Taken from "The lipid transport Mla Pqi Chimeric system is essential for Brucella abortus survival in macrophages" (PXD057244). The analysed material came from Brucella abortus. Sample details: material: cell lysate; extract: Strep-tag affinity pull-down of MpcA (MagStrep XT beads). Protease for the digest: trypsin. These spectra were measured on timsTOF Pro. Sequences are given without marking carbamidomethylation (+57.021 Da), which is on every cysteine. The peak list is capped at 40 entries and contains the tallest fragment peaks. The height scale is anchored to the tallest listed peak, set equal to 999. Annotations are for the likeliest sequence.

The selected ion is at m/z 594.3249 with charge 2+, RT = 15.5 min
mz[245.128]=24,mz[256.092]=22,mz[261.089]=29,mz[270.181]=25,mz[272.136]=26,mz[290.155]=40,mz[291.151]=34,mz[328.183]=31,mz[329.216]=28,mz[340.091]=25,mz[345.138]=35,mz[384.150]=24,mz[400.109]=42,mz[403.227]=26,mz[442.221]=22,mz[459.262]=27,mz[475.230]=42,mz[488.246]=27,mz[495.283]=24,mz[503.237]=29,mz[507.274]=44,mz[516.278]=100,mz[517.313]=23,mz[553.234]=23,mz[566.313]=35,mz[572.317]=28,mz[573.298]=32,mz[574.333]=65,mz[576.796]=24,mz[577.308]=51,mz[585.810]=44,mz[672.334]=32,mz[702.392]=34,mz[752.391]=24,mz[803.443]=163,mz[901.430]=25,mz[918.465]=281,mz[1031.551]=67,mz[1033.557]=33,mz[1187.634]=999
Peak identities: {"y4": 517.313, "y5 +G": 574.333, "y6 +Q": 702.392, "y7 +T": 803.443, "y8 +D": 918.465, "y9 +L": 1031.551, "y9++": 516.278, "b3 +GVL": 270.181, "b10++": 507.274, "y2-H2O": 272.136, "y8-NH3": 901.430, "b8-H2O": 752.391, "p-NH3++": 585.810}
Peptide candidates:
1. GVLDTQGVKN[Deamidated]R - 0.80
2. another sequence or form - 0.20